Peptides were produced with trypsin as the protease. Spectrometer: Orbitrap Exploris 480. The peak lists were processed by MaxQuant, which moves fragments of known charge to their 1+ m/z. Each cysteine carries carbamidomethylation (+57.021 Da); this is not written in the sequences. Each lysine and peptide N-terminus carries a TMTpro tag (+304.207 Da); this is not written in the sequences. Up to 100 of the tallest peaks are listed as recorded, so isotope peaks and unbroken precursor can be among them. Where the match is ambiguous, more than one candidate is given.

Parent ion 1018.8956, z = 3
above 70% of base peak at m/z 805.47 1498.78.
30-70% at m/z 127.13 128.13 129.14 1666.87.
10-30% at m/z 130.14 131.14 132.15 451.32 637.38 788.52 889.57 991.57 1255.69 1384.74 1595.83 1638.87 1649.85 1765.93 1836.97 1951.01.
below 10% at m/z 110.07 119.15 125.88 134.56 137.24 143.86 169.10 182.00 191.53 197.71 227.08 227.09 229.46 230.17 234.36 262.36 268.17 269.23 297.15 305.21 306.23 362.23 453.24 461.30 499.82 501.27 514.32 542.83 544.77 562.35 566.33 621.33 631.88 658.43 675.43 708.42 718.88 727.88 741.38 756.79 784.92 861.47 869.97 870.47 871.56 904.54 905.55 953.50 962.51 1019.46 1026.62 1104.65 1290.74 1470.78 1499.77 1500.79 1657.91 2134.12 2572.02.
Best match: GVTILTHGGDENPAVANISVPAGEK 0.99
Calculated mass: 3053.6643 Da | Intensity explained: 90% | Observed mass: 3053.665 Da | Stretches of unproven order: G8-D10, G23-E24
Peak assignments:
| m/z | ion |
|---|---|
| 110.07 | Imm-H |
| 127.13 | reporter ion |
| 128.13 | reporter ion |
| 129.14 | reporter ion |
| 130.14 | reporter ion |
| 131.14 | reporter ion |
| 132.15 | reporter ion |
| 169.10 | internal PA |
| 268.17 | internal PAV |
| 305.21 | tag ion |
| 362.23 | b1 |
| 451.32 | y1 |
| 453.24 | internal PAVAN |
| 461.30 | b2 |
| 562.35 | b3 |
| 566.33 | internal PAVANI |
| 637.38 | y3 |
| 675.43 | b4 |
| 708.42 | y4 |
| 741.38 | b12-NH3(2+) |
| 788.52 | b5 |
| 805.47 | y5 |
| 871.56 | b6-H2O |
| 889.57 | b6 |
| 904.54 | y6 |
| 905.55 | y6 M+1 |
| 991.57 | y7 |
| 1026.62 | b7 |
| 1104.65 | y8 |
| 1255.69 | b10 |
| 1384.74 | b11 |
| 1470.78 | a12 |
| 1498.78 | b12 |
| 1499.77 | b12 M+1 |
| 1595.83 | b13 |
| 1638.87 | a14 |
| 1649.85 | b14-NH3 |
| 1666.87 | b14 |
| 1765.93 | b15 |
| 1836.97 | b16 |
| 1951.01 | b17 |
| 2134.12 | b19-NH3 |